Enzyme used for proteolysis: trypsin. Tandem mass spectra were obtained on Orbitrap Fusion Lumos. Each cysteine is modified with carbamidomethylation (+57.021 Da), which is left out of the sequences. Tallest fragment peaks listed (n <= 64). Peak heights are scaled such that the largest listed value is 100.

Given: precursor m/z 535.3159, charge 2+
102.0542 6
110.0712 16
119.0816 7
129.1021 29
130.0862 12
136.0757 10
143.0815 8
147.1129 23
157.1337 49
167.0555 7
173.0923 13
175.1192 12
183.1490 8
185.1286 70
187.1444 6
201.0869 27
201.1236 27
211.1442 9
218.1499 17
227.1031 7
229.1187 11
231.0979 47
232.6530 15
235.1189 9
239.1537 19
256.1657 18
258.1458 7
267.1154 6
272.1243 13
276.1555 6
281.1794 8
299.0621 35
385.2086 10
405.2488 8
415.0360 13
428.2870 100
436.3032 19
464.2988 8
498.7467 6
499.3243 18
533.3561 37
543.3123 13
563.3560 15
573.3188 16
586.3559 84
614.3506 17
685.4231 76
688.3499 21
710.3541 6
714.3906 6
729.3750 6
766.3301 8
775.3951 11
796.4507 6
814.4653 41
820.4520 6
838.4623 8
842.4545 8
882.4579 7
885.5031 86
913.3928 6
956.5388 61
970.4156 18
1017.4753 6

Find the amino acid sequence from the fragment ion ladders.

Taking the precursor at m/z 535.3159 with its charge of 2+, we get a neutral mass of 1068.617 Da.

Beginning at water plus a proton (19.018), read the y ions from the C-terminus:
y1 147.1129: +128.0951 = K
y2 218.1499: +71.0370 = A
y4 428.2870: +210.1371 = maybe L/I + P; order not shown
y5 499.3243: +71.0373 = A
y6 586.3559: +87.0316 = S
y7 685.4231: +99.0672 = V
y8 814.4653: +129.0422 = E
y9 885.5031: +71.0378 = A
y10 956.5388: +71.0357 = A
Last y -> MH+ (whole peptide): 113.09 = L/I

b series, read from the N-terminus, starting from a proton (1.007):
b2 185.1286: +184.1213 = maybe A + L/I; order not shown
b3 256.1657: +71.0371 = A
b4 385.2086: +129.0429 = E

So far the sequence reads LAAEVSA(210.1371 Da)AK, with masses in place of the unread parts. Each L may be isoleucine.

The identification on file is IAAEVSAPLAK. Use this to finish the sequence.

Gap 210.1371 -> PL (210.137)
Whole peptide: calculated 1068.618 Da, measured 1068.617.

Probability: 99%
Peak identities:
- 102.0542: imm E
- 129.1021: y1-H2O
- 130.0862: y1-NH3
- 143.0815: int. AA
- 147.1129: y1
- 157.1337: a2
- 173.0923: int. AE-CO
- 183.1490: int. PL-CO
- 185.1286: b2
- 201.0869: int. AE
- 201.1236: y2-NH3
- 211.1442: int. PL
- 218.1499: y2
- 229.1187: int. EV
- 256.1657: b3
- 258.1458: int. VSA
- 272.1243: int. AAE
- 385.2086: b4
- 428.2870: y4
- 499.3243: y5
- 586.3559: y6
- 685.4231: y7
- 796.4507: y8-H2O
- 814.4653: y8
- 885.5031: y9
- 956.5388: y10